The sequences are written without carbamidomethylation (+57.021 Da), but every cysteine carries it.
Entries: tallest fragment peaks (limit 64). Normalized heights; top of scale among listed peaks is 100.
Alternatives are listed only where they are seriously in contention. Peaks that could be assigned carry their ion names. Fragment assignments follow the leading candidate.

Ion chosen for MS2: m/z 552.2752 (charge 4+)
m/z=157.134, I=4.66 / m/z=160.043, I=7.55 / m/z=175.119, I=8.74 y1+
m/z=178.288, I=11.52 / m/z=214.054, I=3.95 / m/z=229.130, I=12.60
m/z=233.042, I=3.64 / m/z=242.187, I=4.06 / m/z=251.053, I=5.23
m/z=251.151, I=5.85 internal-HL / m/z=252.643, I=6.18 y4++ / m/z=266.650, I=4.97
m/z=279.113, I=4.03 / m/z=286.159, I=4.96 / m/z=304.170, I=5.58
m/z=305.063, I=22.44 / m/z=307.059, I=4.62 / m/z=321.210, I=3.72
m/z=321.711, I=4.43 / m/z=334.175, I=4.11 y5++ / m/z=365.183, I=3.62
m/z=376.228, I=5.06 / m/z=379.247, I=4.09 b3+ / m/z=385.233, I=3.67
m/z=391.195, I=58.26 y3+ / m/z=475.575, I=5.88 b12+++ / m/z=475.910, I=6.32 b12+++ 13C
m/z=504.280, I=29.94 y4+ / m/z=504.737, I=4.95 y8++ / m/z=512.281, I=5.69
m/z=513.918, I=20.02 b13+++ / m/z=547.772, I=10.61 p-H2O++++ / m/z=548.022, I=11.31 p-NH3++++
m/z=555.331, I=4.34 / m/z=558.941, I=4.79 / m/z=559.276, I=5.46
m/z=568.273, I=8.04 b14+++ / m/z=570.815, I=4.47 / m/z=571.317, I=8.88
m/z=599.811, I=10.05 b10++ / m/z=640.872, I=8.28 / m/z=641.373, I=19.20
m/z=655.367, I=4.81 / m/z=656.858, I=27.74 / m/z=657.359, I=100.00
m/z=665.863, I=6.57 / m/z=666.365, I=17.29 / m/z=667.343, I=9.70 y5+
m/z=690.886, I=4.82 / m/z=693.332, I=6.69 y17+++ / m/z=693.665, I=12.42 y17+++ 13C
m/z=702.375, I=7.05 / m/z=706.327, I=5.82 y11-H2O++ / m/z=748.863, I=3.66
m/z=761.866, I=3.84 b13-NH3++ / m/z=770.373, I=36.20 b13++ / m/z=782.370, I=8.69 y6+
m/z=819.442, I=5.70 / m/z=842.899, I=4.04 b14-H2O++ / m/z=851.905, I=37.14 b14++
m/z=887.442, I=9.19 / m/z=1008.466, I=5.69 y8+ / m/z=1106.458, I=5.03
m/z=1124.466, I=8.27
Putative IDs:
1. KHLPEATHHFPEDYITDR (90%)
Mods: none
Formula: C99H144N28O30
Share of listed intensity explained: 46%
From protein: GTPase Era (era, P58070)
Protein positions: 171-188
Precursor neutral mass: 2205.072 Da

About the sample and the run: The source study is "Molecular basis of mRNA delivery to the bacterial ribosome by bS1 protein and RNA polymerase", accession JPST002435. The sample comes from Escherichia coli. The sample: fraction: peptide SEC fraction 10. Proteins were subjected to digestion with trypsin. MS instrument: Orbitrap Fusion Lumos | fragmentation: HCD.